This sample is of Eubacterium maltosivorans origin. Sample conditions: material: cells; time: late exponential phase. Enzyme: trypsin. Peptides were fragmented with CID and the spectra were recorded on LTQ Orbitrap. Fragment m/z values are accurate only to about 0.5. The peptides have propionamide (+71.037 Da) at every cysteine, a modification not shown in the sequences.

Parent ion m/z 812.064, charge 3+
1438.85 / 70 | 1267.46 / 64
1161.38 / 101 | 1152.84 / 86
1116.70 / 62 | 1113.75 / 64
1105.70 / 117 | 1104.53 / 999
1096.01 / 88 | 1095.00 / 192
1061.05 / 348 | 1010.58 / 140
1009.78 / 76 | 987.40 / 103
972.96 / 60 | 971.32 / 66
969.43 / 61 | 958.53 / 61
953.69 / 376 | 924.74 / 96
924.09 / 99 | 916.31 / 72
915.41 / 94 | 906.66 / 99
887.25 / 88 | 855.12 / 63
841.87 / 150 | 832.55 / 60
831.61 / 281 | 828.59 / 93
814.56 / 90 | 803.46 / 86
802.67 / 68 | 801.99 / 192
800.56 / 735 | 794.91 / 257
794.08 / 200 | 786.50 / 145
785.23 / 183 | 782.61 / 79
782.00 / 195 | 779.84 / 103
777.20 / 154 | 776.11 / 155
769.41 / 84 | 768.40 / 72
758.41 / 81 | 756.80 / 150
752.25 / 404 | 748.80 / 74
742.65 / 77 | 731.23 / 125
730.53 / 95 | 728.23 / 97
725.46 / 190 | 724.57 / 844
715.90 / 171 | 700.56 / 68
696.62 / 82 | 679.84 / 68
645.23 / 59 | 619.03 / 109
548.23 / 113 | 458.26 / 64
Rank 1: INSTLDEVDPDNKQIFDQNTK
Est. probability: 0.99
Modifications: none; Intensity explained: 40%; From protein: Zinc ABC transporter substrate-binding protein (CPZ25_015310, A0A4P9CAK8); Position in protein: 173-193; Protein's organism: Eubacterium maltosivorans; Observed mass: 2433.170 Da; Order not shown by the fragments: S3-L5, D6-E7, P10-Q14, Q18-K21
Fragment annotation: 752.25 y6 | 724.57 y12++ | 782.00 y13++ +D | 831.61 y14++ +V | 953.69 y16++ +DE | 1104.53 y19++ +STL | 1161.38 y20++ +N | 987.40 b9 | 785.23 b14++ | 841.87 b15++ +I | 915.41 b16++ +F | 972.96 b17++ +D | 969.43 b9-H2O | 906.66 b16-H2O++